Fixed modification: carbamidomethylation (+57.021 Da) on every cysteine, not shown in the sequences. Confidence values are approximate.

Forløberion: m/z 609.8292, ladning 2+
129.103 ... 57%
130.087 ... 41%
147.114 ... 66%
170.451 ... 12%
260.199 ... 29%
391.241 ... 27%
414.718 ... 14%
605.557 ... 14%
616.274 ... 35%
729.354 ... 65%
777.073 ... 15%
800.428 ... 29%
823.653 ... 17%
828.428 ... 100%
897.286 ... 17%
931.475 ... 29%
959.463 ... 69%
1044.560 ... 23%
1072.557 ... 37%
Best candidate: RGDGTEIVMLK (prob. 99%)
Modifications: none
Formula: C51H91N15O17S
Monoisotopic mass: 1217.6438 Da
Mass error: +0.0 ppm
Explained intensity: 89%
Protein match: Brain tumor protein-like (LOC113508404, A0A7E5X1Z5)
Location: 324-334
Species: Trichoplusia ni
Neutral mass: 1217.644 Da
Stretches of unproven order: R1-E6
Ion assignments:
129.103 ... 57% [y1-H2O]
130.087 ... 41% [y1-NH3]
147.114 ... 66% [y1]
170.451 ... 12% [unknown]
260.199 ... 29% [y2]
391.241 ... 27% [y3]
414.718 ... 14% [b8++]
605.557 ... 14% [unknown]
616.274 ... 35% [b6]
729.354 ... 65% [b7]
777.073 ... 15% [unknown]
800.428 ... 29% [a8]
823.653 ... 17% [unknown]
828.428 ... 100% [b8]
897.286 ... 17% [unknown]
931.475 ... 29% [a9]
959.463 ... 69% [b9]
1044.560 ... 23% [a10]
1072.557 ... 37% [b10]

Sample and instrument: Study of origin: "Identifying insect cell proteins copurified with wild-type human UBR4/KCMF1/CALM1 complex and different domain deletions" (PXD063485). Species of origin: Trichoplusia ni. Experimental condition: strain: High Five cells; material: purified recombinant human UBR4/KCMF1/CALM1 complex with copurified insect proteins; extract: HisTrap affinity and size-exclusion purification. Enzyme used for proteolysis: trypsin. Acquired on Orbitrap Exploris 480 with HCD.